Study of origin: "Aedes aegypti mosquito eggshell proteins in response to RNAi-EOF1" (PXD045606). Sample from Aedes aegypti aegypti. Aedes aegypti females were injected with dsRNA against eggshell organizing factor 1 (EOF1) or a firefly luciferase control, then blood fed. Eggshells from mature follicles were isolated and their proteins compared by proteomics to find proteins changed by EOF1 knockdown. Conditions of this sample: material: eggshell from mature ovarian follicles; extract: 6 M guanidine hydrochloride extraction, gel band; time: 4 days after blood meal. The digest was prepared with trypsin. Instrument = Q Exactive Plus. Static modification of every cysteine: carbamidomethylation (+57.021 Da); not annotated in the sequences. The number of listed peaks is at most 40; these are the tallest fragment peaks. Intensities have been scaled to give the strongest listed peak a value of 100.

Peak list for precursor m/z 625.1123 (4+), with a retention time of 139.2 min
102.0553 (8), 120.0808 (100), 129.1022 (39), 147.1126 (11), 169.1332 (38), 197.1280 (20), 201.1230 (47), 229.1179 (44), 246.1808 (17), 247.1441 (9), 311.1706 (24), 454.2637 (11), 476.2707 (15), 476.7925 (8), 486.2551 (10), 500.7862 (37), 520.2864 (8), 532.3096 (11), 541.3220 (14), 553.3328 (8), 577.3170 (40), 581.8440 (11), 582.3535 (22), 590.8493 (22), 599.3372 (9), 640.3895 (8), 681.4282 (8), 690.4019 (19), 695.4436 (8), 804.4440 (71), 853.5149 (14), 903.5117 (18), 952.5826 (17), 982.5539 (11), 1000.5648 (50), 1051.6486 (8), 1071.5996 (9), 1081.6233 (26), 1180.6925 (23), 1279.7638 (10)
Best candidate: VETGVLKPGTVVVFAPVNLTTEVK - 99%
Molecular formula: C115H193N27O34; Matched intensity: 88%; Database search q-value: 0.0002
Explained peaks: 102.06 (immonium E), 120.08 (immonium F), 129.10 (y1-18), 147.11 (y1), 169.13 (int. PV-28), 197.13 (int. PV), 201.12 (a2), 229.12 (b2), 246.18 (y2), 247.14 (int. VF), 311.17 (int. PVN), 454.26 (int. PGTVV), 476.27 (y4), 486.26 (b5), 500.79 (y9^2), 532.31 (b11-18^2), 553.33 (int. PGTVVV), 577.32 (y5), 581.84 (b12-18^2), 590.85 (b12^2), 599.34 (b6), 640.39 (b13^2), 690.40 (y6), 804.44 (y7), 903.51 (y8), 982.55 (b10), 1000.56 (y9), 1071.60 (y10), 1081.62 (b11), 1180.69 (b12), 1279.76 (b13)